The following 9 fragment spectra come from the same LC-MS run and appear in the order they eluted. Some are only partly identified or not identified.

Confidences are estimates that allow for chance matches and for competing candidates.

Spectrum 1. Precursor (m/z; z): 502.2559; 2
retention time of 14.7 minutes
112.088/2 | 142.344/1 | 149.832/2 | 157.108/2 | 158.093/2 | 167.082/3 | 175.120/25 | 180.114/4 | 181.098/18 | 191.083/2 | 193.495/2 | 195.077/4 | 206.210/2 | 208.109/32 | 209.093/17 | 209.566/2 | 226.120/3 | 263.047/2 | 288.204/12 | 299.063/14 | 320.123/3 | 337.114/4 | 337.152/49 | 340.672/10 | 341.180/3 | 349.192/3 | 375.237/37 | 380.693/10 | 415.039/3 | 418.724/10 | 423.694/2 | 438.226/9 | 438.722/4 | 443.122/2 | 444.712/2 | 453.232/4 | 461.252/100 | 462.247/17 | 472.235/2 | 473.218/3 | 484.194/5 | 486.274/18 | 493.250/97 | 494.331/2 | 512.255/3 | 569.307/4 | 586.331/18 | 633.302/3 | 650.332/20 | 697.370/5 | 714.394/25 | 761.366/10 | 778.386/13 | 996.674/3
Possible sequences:
#1 QPQM(+15.99)QSLR (0.99)
Formula: C40H70N14O14S | Calculated monoisotopic mass: 1002.4917 Da | Matched intensity: 62% | Precursor neutral mass: 1002.497 Da
Peaks accounted for:
112.088/2 imm(R-NH3) | 142.344/1 none | 149.832/2 none | 157.108/2 y1-H2O | 158.093/2 y1-NH3 | 167.082/3 none | 175.120/25 y1 | 180.114/4 none | 181.098/18 none | 191.083/2 none | 193.495/2 none | 195.077/4 none | 206.210/2 none | 208.109/32 b2-H2O | 209.093/17 b2-NH3 | 209.566/2 none | 226.120/3 b2 | 263.047/2 none | 288.204/12 y2 | 299.063/14 none | 320.123/3 none | 337.114/4 none | 337.152/49 b3-NH3 | 340.672/10 none | 341.180/3 none | 349.192/3 none | 375.237/37 y3 | 380.693/10 y6-H2O++ | 415.039/3 none | 418.724/10 none | 423.694/2 none | 438.226/9 y7++ | 438.722/4 none | 443.122/2 none | 444.712/2 none | 453.232/4 none | 461.252/100 none | 462.247/17 none | 472.235/2 none | 473.218/3 none | 484.194/5 none | 486.274/18 y4-NH3 | 493.250/97 precursor-H2O++ | 494.331/2 none | 512.255/3 none | 569.307/4 none | 586.331/18 y5-CH4SO | 633.302/3 y5-NH3 | 650.332/20 y5 | 697.370/5 none | 714.394/25 y6-CH4SO | 761.366/10 y6-NH3 | 778.386/13 y6 | 996.674/3 none

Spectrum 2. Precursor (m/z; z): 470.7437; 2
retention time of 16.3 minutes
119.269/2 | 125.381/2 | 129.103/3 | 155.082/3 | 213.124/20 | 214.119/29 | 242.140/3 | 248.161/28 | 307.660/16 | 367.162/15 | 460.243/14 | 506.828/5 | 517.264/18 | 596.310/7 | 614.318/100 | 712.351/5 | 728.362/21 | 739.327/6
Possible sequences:
#1 (+42.01)-AVNPGPDTK (0.99)
Formula: C40H65N11O15 | Calculated monoisotopic mass: 939.4662 Da | Matched intensity: 92% | Precursor neutral mass: 939.473 Da
Peaks accounted for:
119.269/2 none | 125.381/2 none | 129.103/3 y1-H2O | 155.082/3 PG internal | 213.124/20 b2 | 214.119/29 VN internal | 242.140/3 none | 248.161/28 y2 | 307.660/16 y6++ | 367.162/15 PGPD internal | 460.243/14 y4 | 506.828/5 none | 517.264/18 y5 | 596.310/7 y6-H2O | 614.318/100 y6 | 712.351/5 none | 728.362/21 y7 | 739.327/6 none

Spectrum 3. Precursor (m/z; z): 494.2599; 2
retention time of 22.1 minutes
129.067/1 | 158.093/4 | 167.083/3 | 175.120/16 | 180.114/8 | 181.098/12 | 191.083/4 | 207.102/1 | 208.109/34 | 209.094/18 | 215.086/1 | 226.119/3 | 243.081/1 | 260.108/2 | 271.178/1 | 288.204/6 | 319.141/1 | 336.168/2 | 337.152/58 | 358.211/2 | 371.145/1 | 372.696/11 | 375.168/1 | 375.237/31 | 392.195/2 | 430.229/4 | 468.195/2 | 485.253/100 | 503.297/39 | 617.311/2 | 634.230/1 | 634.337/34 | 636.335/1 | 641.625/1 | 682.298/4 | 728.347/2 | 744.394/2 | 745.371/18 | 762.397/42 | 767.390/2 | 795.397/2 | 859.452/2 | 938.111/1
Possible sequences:
#1 QPQMQSLR (0.99)
Formula: C40H70N14O13S | Calculated monoisotopic mass: 986.4967 Da | Matched intensity: 90% | Precursor neutral mass: 986.505 Da
Peaks accounted for:
129.067/1 none | 158.093/4 y1-NH3 | 167.083/3 none | 175.120/16 y1 | 180.114/8 none | 181.098/12 none | 191.083/4 none | 207.102/1 none | 208.109/34 b2-H2O | 209.094/18 b2-NH3 | 215.086/1 none | 226.119/3 b2 | 243.081/1 none | 260.108/2 QM internal | 271.178/1 y2-NH3 | 288.204/6 y2 | 319.141/1 none | 336.168/2 b3-H2O | 337.152/58 b3-NH3 | 358.211/2 y3-NH3 | 371.145/1 none | 372.696/11 y6-H2O++ | 375.168/1 none | 375.237/31 y3 | 392.195/2 none | 430.229/4 y7++ | 468.195/2 b4-NH3 | 485.253/100 precursor-H2O++ | 503.297/39 y4 | 617.311/2 y5-NH3 | 634.230/1 none | 634.337/34 y5 | 636.335/1 none | 641.625/1 none | 682.298/4 b6-H2O | 728.347/2 none | 744.394/2 y6-H2O | 745.371/18 y6-NH3 | 762.397/42 y6 | 767.390/2 none | 795.397/2 none | 859.452/2 y7 | 938.111/1 none

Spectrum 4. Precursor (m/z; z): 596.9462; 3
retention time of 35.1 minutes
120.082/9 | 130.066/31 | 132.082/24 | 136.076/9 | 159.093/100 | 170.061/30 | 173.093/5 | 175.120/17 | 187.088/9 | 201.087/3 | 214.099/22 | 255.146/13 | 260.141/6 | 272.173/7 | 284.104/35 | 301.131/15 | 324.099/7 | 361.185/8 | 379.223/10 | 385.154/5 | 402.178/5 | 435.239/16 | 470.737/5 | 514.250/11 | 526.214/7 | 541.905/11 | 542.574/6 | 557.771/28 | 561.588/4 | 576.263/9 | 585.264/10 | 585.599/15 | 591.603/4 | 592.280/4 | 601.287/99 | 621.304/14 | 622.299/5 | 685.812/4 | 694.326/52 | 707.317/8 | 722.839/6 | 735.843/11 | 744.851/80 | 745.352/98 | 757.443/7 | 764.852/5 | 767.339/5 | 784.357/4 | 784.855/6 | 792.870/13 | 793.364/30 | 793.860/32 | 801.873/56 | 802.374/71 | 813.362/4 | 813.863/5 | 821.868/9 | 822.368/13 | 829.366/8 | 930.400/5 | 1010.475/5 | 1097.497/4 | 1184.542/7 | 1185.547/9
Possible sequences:
#1 WNTWSSSYRSDRLM (0.99)
Formula: C78H113N23O24S | Calculated monoisotopic mass: 1787.8050 Da | Matched intensity: 68% | Precursor neutral mass: 1787.817 Da
Peaks accounted for:
120.082/9 none | 130.066/31 none | 132.082/24 none | 136.076/9 imm(Y) | 159.093/100 imm(W) | 170.061/30 none | 173.093/5 none | 175.120/17 none | 187.088/9 none | 201.087/3 none | 214.099/22 none | 255.146/13 none | 260.141/6 none | 272.173/7 none | 284.104/35 b2-NH3 | 301.131/15 b2 | 324.099/7 none | 361.185/8 none | 379.223/10 none | 385.154/5 b3-NH3 | 402.178/5 b3 | 435.239/16 none | 470.737/5 y7++ | 514.250/11 y8++ | 526.214/7 none | 541.905/11 none | 542.574/6 none | 557.771/28 y9++ | 561.588/4 none | 576.263/9 none | 585.264/10 none | 585.599/15 none | 591.603/4 none | 592.280/4 y10-H2O++ | 601.287/99 y10++ | 621.304/14 y5 | 622.299/5 none | 685.812/4 y11-NH3++ | 694.326/52 y11++ | 707.317/8 none | 722.839/6 none | 735.843/11 y12-H2O++ | 744.851/80 y12++ | 745.352/98 y12++ M+1 | 757.443/7 none | 764.852/5 none | 767.339/5 none | 784.357/4 none | 784.855/6 none | 792.870/13 y13-H2O++ | 793.364/30 y13-NH3++ | 793.860/32 y13-NH3++ M+1 | 801.873/56 y13++ | 802.374/71 y13++ M+1 | 813.362/4 none | 813.863/5 none | 821.868/9 none | 822.368/13 none | 829.366/8 none | 930.400/5 none | 1010.475/5 y8-NH3 | 1097.497/4 none | 1184.542/7 y10-NH3 | 1185.547/9 y10-NH3 M+1

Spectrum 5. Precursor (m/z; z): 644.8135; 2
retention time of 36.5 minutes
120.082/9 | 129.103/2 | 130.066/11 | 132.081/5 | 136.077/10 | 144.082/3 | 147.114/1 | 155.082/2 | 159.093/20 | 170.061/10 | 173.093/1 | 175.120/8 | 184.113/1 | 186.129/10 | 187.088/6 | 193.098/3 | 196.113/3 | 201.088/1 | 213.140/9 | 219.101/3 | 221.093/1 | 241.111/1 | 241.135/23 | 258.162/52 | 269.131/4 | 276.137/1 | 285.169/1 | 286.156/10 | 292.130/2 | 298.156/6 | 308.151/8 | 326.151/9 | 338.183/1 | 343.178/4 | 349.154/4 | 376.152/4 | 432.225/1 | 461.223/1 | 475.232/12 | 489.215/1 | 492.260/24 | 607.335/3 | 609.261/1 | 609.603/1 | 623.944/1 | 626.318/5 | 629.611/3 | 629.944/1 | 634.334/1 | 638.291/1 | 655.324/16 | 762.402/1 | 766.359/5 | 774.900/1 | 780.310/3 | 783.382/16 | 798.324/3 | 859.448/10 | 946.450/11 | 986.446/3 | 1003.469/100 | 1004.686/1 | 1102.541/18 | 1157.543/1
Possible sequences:
#1 WVGYQYPGYR (0.99)
Formula: C63H81N15O15 | Calculated monoisotopic mass: 1287.6037 Da | Matched intensity: 65% | Precursor neutral mass: 1287.612 Da
Peaks accounted for:
120.082/9 none | 129.103/2 none | 130.066/11 none | 132.081/5 none | 136.077/10 imm(Y) | 144.082/3 none | 147.114/1 none | 155.082/2 PG internal | 159.093/20 imm(W) | 170.061/10 none | 173.093/1 none | 175.120/8 y1 | 184.113/1 none | 186.129/10 none | 187.088/6 none | 193.098/3 GY-CO internal | 196.113/3 none | 201.088/1 none | 213.140/9 none | 219.101/3 none | 221.093/1 GY internal | 241.111/1 none | 241.135/23 none | 258.162/52 a2 | 269.131/4 none | 276.137/1 none | 285.169/1 none | 286.156/10 b2 | 292.130/2 YQ internal | 298.156/6 none | 308.151/8 none | 326.151/9 none | 338.183/1 y2 | 343.178/4 b3 | 349.154/4 GYQ internal | 376.152/4 none | 432.225/1 none | 461.223/1 none | 475.232/12 y4-NH3 | 489.215/1 none | 492.260/24 y4 | 607.335/3 none | 609.261/1 none | 609.603/1 none | 623.944/1 none | 626.318/5 none | 629.611/3 none | 629.944/1 none | 634.334/1 none | 638.291/1 y5-NH3 | 655.324/16 y5 | 762.402/1 none | 766.359/5 y6-NH3 | 774.900/1 none | 780.310/3 none | 783.382/16 y6 | 798.324/3 none | 859.448/10 none | 946.450/11 y7 | 986.446/3 y8-NH3 | 1003.469/100 y8 | 1004.686/1 none | 1102.541/18 y9 | 1157.543/1 none

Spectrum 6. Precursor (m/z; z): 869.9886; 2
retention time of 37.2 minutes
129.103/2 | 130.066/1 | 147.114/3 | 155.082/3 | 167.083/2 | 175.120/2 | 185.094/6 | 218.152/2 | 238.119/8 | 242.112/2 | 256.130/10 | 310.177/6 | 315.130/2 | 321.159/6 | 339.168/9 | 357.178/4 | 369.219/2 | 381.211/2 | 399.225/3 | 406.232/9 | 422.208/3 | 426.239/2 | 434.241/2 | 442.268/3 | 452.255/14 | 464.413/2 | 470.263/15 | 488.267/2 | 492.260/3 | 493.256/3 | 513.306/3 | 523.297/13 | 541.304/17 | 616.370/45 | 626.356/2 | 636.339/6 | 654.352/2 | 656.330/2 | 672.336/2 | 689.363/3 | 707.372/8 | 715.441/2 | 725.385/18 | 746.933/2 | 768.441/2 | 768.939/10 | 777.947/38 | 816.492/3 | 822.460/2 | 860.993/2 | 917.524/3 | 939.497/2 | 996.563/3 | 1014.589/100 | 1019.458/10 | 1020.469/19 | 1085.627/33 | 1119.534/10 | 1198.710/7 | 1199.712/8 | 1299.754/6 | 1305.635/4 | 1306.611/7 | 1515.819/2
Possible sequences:
#1 PSPGTTLAPTTVPITSAK (0.99)
Formula: C77H131N19O26 | Calculated monoisotopic mass: 1737.9513 Da | Matched intensity: 75% | Precursor neutral mass: 1737.963 Da
Peaks accounted for:
129.103/2 y1-H2O | 130.066/1 none | 147.114/3 y1 | 155.082/3 PG internal | 167.083/2 b2-H2O | 175.120/2 none | 185.094/6 b2 | 218.152/2 y2 | 238.119/8 PGT-H2O internal | 242.112/2 none | 256.130/10 PGT internal | 310.177/6 none | 315.130/2 none | 321.159/6 b4-H2O | 339.168/9 b4 | 357.178/4 PGTT internal | 369.219/2 none | 381.211/2 none | 399.225/3 PTTV internal | 406.232/9 y4 | 422.208/3 b5-H2O | 426.239/2 none | 434.241/2 none | 442.268/3 none | 452.255/14 none | 464.413/2 none | 470.263/15 PGTTL internal | 488.267/2 none | 492.260/3 none | 493.256/3 none | 513.306/3 none | 523.297/13 none | 541.304/17 PGTTLA internal | 616.370/45 y6 | 626.356/2 a7 | 636.339/6 b7-H2O | 654.352/2 b7 | 656.330/2 none | 672.336/2 none | 689.363/3 none | 707.372/8 b8-H2O | 715.441/2 y7 | 725.385/18 b8 | 746.933/2 none | 768.441/2 none | 768.939/10 y16-H2O++ | 777.947/38 y16++ | 816.492/3 y8 | 822.460/2 none | 860.993/2 precursor-H2O++ | 917.524/3 y9 | 939.497/2 none | 996.563/3 none | 1014.589/100 y10 | 1019.458/10 none | 1020.469/19 none | 1085.627/33 y11 | 1119.534/10 none | 1198.710/7 y12 | 1199.712/8 y12 M+1 | 1299.754/6 y13 | 1305.635/4 none | 1306.611/7 none | 1515.819/2 none

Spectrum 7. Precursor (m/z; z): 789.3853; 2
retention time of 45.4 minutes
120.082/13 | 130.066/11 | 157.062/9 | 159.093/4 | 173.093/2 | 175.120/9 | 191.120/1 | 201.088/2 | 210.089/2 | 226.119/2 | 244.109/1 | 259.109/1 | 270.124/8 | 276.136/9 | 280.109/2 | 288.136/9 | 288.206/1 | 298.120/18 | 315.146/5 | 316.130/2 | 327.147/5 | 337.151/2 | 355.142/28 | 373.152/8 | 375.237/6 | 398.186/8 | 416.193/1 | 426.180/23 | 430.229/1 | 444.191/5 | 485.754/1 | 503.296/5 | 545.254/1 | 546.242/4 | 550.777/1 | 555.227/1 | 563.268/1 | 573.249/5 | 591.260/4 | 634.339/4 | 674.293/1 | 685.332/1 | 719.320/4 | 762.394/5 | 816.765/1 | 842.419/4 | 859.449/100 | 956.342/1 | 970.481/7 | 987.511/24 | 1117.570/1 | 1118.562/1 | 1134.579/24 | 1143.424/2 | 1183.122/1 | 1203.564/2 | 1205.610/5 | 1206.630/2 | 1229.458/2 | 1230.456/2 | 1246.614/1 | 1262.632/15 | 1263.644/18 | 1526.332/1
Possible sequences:
#1 EWGAFQPQMQSLR (0.99)
Formula: C70H104N20O20S | Calculated monoisotopic mass: 1576.7456 Da | Matched intensity: 82% | Precursor neutral mass: 1576.756 Da
Peaks accounted for:
120.082/13 imm(F) | 130.066/11 none | 157.062/9 none | 159.093/4 imm(W) | 173.093/2 none | 175.120/9 y1 | 191.120/1 none | 201.088/2 none | 210.089/2 none | 226.119/2 QP internal | 244.109/1 WG internal | 259.109/1 none | 270.124/8 none | 276.136/9 FQ internal | 280.109/2 none | 288.136/9 a2 | 288.206/1 y2 | 298.120/18 b2-H2O | 315.146/5 WGA internal | 316.130/2 b2 | 327.147/5 none | 337.151/2 none | 355.142/28 b3-H2O | 373.152/8 b3 | 375.237/6 y3 | 398.186/8 none | 416.193/1 a4 | 426.180/23 b4-H2O | 430.229/1 y7++ | 444.191/5 b4 | 485.754/1 none | 503.296/5 y4 | 545.254/1 none | 546.242/4 none | 550.777/1 none | 555.227/1 none | 563.268/1 a5 | 573.249/5 b5-H2O | 591.260/4 b5 | 634.339/4 y5 | 674.293/1 none | 685.332/1 PQMQSL internal | 719.320/4 b6 | 762.394/5 y6 | 816.765/1 none | 842.419/4 y7-NH3 | 859.449/100 y7 | 956.342/1 none | 970.481/7 y8-NH3 | 987.511/24 y8 | 1117.570/1 none | 1118.562/1 none | 1134.579/24 y9 | 1143.424/2 none | 1183.122/1 none | 1203.564/2 none | 1205.610/5 y10 | 1206.630/2 none | 1229.458/2 none | 1230.456/2 none | 1246.614/1 none | 1262.632/15 y11 | 1263.644/18 y11 M+1 | 1526.332/1 none

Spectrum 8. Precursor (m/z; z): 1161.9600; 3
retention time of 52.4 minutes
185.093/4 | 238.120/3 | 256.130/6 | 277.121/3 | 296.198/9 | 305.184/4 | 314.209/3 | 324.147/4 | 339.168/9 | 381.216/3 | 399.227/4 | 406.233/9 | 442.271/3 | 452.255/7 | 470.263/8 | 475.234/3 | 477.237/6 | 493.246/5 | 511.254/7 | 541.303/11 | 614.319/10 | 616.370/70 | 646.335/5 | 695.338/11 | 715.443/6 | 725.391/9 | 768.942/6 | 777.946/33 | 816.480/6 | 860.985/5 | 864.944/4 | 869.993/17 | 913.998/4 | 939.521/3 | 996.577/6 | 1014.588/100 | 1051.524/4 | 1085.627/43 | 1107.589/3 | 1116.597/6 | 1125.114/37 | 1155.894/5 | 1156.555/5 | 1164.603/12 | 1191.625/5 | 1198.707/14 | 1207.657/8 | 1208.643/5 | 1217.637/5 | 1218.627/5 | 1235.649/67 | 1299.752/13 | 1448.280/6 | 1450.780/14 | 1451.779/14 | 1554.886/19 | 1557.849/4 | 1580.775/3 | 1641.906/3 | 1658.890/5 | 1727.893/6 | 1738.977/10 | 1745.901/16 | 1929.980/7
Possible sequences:
#1 (+42.01)-AVNPGPDTKGKGAPPAGTSPSPGTTLAPTTVPITSAK (0.75)
#2 AVNPGPDTKGK(+42.01)GAPPAGTSPSPGTTLAPTTVPITSAK (0.10)
#3 AVNPGPDTK(+42.01)GKGAPPAGTSPSPGTTLAPTTVPITSAK (0.05)
Localization is not certain.
Precursor neutral mass: 3482.858 Da
Peaks accounted for, assuming the first:
185.093/4 SP internal | 238.120/3 PGT-H2O internal | 256.130/6 PGT internal | 277.121/3 none | 296.198/9 none | 305.184/4 y3 | 314.209/3 none | 324.147/4 none | 339.168/9 PSPG internal | 381.216/3 none | 399.227/4 PTTV internal | 406.233/9 y4 | 442.271/3 none | 452.255/7 none | 470.263/8 PGTTL internal | 475.234/3 none | 477.237/6 none | 493.246/5 none | 511.254/7 PPAGTS internal | 541.303/11 PGTTLA internal | 614.319/10 none | 616.370/70 y6 | 646.335/5 none | 695.338/11 none | 715.443/6 y7 | 725.391/9 none | 768.942/6 y16-H2O++ | 777.946/33 y16++ | 816.480/6 y8 | 860.985/5 y18-H2O++ | 864.944/4 b19-NH3++ | 869.993/17 y18++ | 913.998/4 none | 939.521/3 none | 996.577/6 y10-H2O | 1014.588/100 y10 | 1051.524/4 none | 1085.627/43 y11 | 1107.589/3 b11 | 1116.597/6 y24-NH3++ | 1125.114/37 y24++ | 1155.894/5 none | 1156.555/5 none | 1164.603/12 b12 | 1191.625/5 b26-NH3++ | 1198.707/14 y12 | 1207.657/8 a13 | 1208.643/5 none | 1217.637/5 b13-H2O | 1218.627/5 b13-NH3 | 1235.649/67 b13 | 1299.752/13 y13 | 1448.280/6 none | 1450.780/14 none | 1451.779/14 none | 1554.886/19 y16 | 1557.849/4 none | 1580.775/3 none | 1641.906/3 y17 | 1658.890/5 none | 1727.893/6 b19-H2O | 1738.977/10 y18 | 1745.901/16 b19 | 1929.980/7 b21

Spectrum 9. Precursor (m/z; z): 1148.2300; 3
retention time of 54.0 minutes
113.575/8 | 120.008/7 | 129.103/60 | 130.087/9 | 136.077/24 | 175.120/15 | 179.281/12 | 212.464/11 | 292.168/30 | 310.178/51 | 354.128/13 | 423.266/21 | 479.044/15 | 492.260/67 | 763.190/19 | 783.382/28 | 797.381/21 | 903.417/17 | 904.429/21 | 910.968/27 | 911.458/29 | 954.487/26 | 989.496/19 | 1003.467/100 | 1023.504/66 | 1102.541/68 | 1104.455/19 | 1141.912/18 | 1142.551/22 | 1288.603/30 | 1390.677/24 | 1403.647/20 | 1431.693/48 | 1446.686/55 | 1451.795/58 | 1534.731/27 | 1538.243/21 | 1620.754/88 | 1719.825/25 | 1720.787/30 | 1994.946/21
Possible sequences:
#1 (+42.01)-SLWVYGFSDRVGSVKVSSGTWVGYQYPGYR (0.90)
Formula: C161H228N40O45 | Calculated monoisotopic mass: 3441.6782 Da | Matched intensity: 38% | Precursor neutral mass: 3441.668 Da
Peaks accounted for:
113.575/8 none | 120.008/7 none | 129.103/60 none | 130.087/9 none | 136.077/24 imm(Y) | 175.120/15 y1 | 179.281/12 none | 212.464/11 none | 292.168/30 none | 310.178/51 none | 354.128/13 none | 423.266/21 none | 479.044/15 none | 492.260/67 y4 | 763.190/19 none | 783.382/28 y6 | 797.381/21 none | 903.417/17 none | 904.429/21 none | 910.968/27 none | 911.458/29 none | 954.487/26 none | 989.496/19 none | 1003.467/100 y8 | 1023.504/66 none | 1102.541/68 y9 | 1104.455/19 none | 1141.912/18 none | 1142.551/22 precursor-NH3+++ | 1288.603/30 none | 1390.677/24 none | 1403.647/20 none | 1431.693/48 none | 1446.686/55 y12 | 1451.795/58 none | 1534.731/27 none | 1538.243/21 none | 1620.754/88 y14 | 1719.825/25 y15 | 1720.787/30 none | 1994.946/21 none

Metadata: The sample comes from Homo sapiens. Fragmentation method: HCD.